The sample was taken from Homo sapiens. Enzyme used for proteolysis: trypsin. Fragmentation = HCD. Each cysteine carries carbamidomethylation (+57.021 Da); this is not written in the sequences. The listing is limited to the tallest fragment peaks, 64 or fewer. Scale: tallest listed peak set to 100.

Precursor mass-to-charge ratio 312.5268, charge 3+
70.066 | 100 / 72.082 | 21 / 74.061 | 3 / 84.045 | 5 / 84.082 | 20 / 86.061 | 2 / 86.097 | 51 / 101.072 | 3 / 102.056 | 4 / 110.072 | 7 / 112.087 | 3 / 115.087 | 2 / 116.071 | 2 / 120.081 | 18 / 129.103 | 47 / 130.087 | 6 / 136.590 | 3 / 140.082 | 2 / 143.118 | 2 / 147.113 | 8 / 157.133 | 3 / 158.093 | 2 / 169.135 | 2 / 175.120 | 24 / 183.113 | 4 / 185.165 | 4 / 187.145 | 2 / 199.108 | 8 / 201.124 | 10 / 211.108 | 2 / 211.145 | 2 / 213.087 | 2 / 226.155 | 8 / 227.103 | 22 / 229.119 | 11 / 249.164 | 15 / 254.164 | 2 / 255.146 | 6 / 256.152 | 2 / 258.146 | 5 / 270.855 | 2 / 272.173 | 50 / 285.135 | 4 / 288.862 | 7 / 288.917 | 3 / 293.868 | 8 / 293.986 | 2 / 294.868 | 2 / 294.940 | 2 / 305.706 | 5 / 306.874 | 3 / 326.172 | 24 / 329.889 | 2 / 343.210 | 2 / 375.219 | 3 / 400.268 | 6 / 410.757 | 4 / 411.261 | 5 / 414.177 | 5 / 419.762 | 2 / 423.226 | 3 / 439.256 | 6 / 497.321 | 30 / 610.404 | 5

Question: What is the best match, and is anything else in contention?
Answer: PEVLPKPR
Match confidence: 99%

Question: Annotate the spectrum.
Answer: imm P (70.066), imm V (72.082), imm E-H2O (84.045), imm K-NH3 (84.082), imm L/I (86.097), imm E (102.056), imm R-NH3 (112.087), y2++ (136.590), y1-NH3+ (158.093), y1+ (175.120), a2+ (199.108), internal-EV-CO (201.124), internal-EV-H2O (211.108), internal-LP (211.145), internal-PK (226.155), b2+ (227.103), internal-EV (229.119), y4++ (249.164), y2-H2O+ (254.164), y2-NH3+ (255.146), y2+ (272.173), y5++ (305.706), b3+ (326.172), y3+ (400.268), y7-H2O++ (410.757), a4+ (411.261), y7++ (419.762), b4+ (439.256), y4+ (497.321), y5+ (610.404)